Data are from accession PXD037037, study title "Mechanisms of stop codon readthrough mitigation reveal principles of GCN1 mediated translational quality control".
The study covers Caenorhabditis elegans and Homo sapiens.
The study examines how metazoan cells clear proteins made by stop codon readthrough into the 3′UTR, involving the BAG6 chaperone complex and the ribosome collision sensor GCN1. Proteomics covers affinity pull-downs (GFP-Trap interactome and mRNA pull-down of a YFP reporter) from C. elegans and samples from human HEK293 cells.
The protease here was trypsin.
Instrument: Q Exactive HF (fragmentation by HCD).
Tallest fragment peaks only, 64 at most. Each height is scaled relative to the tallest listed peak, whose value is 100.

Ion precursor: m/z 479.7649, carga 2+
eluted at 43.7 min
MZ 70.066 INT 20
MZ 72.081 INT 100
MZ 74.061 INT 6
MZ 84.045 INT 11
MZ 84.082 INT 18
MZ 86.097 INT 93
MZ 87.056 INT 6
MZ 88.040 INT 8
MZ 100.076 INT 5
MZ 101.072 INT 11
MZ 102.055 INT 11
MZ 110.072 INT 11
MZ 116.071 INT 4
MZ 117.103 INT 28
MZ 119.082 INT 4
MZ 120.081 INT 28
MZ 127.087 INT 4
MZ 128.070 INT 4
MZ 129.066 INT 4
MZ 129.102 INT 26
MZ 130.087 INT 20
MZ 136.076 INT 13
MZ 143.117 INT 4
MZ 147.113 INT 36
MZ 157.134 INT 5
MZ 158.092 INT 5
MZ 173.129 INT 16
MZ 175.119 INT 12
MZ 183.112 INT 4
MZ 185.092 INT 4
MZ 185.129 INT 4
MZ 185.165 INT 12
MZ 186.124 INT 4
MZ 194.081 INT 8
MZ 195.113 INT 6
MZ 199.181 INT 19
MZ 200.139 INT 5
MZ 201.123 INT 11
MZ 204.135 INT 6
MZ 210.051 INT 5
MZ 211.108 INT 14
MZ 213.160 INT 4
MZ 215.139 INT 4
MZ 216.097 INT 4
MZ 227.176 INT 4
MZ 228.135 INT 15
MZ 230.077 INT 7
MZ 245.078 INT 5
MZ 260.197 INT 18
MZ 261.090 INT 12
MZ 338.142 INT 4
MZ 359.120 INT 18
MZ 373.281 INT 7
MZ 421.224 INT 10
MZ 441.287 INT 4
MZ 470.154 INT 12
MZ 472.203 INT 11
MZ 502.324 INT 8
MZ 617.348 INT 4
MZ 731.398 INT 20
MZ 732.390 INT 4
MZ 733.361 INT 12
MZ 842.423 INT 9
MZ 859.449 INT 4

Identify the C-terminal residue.
K (lysine).

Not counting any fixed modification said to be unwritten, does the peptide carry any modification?
No, nothing to report.

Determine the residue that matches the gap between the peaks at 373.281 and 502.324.
The residue mass of glutamate (E) is 129.043, which matches the gap of 129.043.

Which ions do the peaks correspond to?
147.113  y1
260.197  y2
373.281  y3
502.324  y4
617.348  y5
731.398  y6
859.449  y7
228.135  b2
129.102  y1-H2O
130.087  y1-NH3
842.423  y7-NH3
421.224  y7-H2O 2+
211.108  b2-NH3
200.139  a2
199.181  int(LL-CO)
227.176  int(LL)
230.077  int(ND)
245.078  int(DE)
359.120  int(NDE)
472.203  int(NDEL)
72.081  immonium V
84.045  immonium E-H2O
84.082  immonium K-NH3
86.097  immonium L/I
87.056  immonium N
88.040  immonium D
101.072  immonium Q
102.055  immonium E

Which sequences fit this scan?
1. VQNDELLK (very strong, 99%)

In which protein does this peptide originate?
Methyl-CpG binding protein 2/3 C-terminal domain-containing protein (mbd-2, G5ECR1, Caenorhabditis elegans), residues 61 to 68.